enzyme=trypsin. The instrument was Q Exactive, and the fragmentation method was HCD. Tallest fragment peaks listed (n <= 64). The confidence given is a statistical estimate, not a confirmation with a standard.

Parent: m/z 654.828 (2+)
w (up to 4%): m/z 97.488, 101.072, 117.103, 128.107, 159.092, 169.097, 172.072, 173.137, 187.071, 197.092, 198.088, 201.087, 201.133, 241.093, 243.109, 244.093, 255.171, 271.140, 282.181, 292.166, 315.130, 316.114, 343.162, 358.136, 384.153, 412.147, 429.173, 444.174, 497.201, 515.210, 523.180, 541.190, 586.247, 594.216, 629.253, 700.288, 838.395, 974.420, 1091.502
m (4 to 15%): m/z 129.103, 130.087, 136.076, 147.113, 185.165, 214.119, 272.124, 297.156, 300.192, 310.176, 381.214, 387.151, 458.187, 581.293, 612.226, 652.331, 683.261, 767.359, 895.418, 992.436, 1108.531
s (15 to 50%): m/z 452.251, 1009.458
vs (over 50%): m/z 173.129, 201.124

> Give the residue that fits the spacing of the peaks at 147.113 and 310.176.
Taking the difference yields 163.063, in agreement with tyrosine (Y), residue mass 163.063.

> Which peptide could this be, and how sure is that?
SLVNGADAEAAYK [99%]

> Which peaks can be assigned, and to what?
{"173.13": "a2", "201.12": "b2", "452.25": "y4", "1009.46": "y10", "310.18": "y2", "895.42": "y9", "652.33": "y6", "381.21": "y3", "767.36": "y7", "147.11": "y1", "129.10": "y1-H2O", "214.12": "int(VN)", "581.29": "y5", "136.08": "imm. Y", "992.44": "y10-NH3", "387.15": "int(ADAE)", "1108.53": "y11", "300.19": "b3", "130.09": "y1-NH3", "272.12": "int(AEA)", "271.14": "int(VNG)", "172.07": "int(NG)", "187.07": "int(AD)", "358.14": "int(NGAD)", "282.18": "b3-H2O", "838.40": "y8", "316.11": "int(DAE)", "315.13": "int(GADA)", "201.09": "int(AE)", "243.11": "int(NGA)", "343.16": "int(AEAA)", "292.17": "y2-H2O", "244.09": "int(GAD)", "1091.50": "y11-NH3"}

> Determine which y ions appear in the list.
y1, y2, y3, y4, y5, y6, y7, y8, y9, y10 and y11.

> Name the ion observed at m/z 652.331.
That's y6 at m/z 652.331, in other words the last 6 residues (AEAAYK), charge 1+.

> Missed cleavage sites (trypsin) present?
None present.